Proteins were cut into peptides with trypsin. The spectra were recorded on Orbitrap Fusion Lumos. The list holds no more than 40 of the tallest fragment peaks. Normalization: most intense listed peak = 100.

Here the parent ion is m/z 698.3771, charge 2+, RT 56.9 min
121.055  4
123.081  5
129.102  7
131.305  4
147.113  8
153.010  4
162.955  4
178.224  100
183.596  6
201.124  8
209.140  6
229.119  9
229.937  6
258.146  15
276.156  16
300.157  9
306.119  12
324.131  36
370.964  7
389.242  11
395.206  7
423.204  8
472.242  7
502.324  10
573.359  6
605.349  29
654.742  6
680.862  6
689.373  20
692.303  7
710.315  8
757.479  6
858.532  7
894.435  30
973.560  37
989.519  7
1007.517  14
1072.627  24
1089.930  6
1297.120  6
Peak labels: {"y1-H2O": 129.102, "y1": 147.113, "y2-H2O": 258.146, "y2": 276.156, "b3-H2O": 306.119, "b3": 324.131, "y3": 389.242, "a4": 395.206, "b4": 423.204, "y4": 502.324, "y5": 573.359, "y11++": 605.349, "precursor-H2O++": 689.373, "b7-H2O": 692.303, "b7": 710.315, "y7": 757.479, "y8": 858.532, "b9": 894.435, "y9": 973.560, "b10-H2O": 989.519, "b10": 1007.517, "y10": 1072.627}
Proposed peptide: EGHVDTALALLEK (confident)
Mods: none
Elemental formula: C61H102N16O21
Theoretical neutral mass: 1394.7405 Da
Precursor error: -0.6 ppm
Share of listed intensity explained: 61%
Bonds covered: 11 of 12
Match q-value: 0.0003
Precursor neutral mass: 1394.740 Da